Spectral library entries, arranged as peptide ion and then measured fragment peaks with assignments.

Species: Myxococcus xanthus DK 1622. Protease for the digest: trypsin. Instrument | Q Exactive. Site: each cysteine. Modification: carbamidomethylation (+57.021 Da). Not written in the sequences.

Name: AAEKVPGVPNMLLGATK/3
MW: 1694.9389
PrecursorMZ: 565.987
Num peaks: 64
120.081 47
129.102 60 y(1)-H2O
130.087 16 y(1)-NH3
136.076 29
141.102 15
143.081 21 b(2)
147.113 24 y(1)
155.081 16 int(PG)
167.081 20
169.097 24
171.149 11
175.120 27
184.108 21 int(PN-CO)
185.165 15
187.108 13
200.140 14
201.124 18
212.103 100 int(PN)
217.138 26 int(ML-CO)
228.134 11
229.118 32
240.135 18 int(EK-H2O)
245.132 13 int(ML)
248.161 27 y(2)
254.150 21 int(VPG)
258.145 16 int(EK)
265.153 12
284.188 10
316.169 13
324.179 18
325.186 11
326.117 11
337.224 13
342.203 12
343.144 27 int(PNM)
376.219 58 y(4)
400.217 21 b(4)
411.208 14
417.246 16
464.254 12 y(9)-NH3²⁺
466.278 11
466.777 17
472.766 74 y(9)²⁺
489.303 68 y(5)
499.286 40 b(5)
505.272 15
511.287 14
553.332 11
576.310 11
588.311 15
589.317 16
602.386 40 y(6)
610.349 12
653.361 85 b(7)
677.353 29
724.435 24 a(8)
733.428 55 y(7)
752.429 70 b(8)
763.460 10
790.444 14
847.473 61 y(8)
886.518 17
903.520 22
944.522 36 y(9)
Match probability: 99%

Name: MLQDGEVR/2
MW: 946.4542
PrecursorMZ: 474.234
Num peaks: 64
66.508 16
70.066 22
72.082 36 imm(V)
74.061 8
84.045 31 imm(E-H2O)
84.082 27
86.097 100 imm(L/I)
87.056 3
101.071 33 imm(Q)
102.055 7 imm(E)
104.053 26 imm(M)
110.072 23
112.087 6 imm(R-NH3)
115.087 6
120.081 7
129.102 37
130.086 6
131.118 5
133.061 4
136.076 7
143.082 4
143.118 6
145.061 5
147.113 12
157.134 4
158.092 7 y(1)-NH3
159.076 5 int(GE-CO)
159.113 13
169.097 5
171.113 4
172.116 19
173.129 5
175.119 45 y(1)
181.097 4
185.165 9
187.071 3 int(GE)
187.108 10
197.129 4
198.088 5
201.123 5
213.160 4
217.137 61 a(2)
226.119 5
228.134 3
242.150 4 int(LQ)
245.132 8 b(2)
274.187 17 y(2)
288.202 10
322.174 4
343.166 11 y(6)-H2O²⁺
444.675 4
460.251 13 y(4)
546.292 3
548.261 5
575.277 24 y(5)
591.285 3
659.311 6
676.319 5
686.310 12 y(6)-NH3
703.336 26 y(6)
719.368 3
732.360 4
734.354 4
816.416 7 y(7)
Match probability: 99%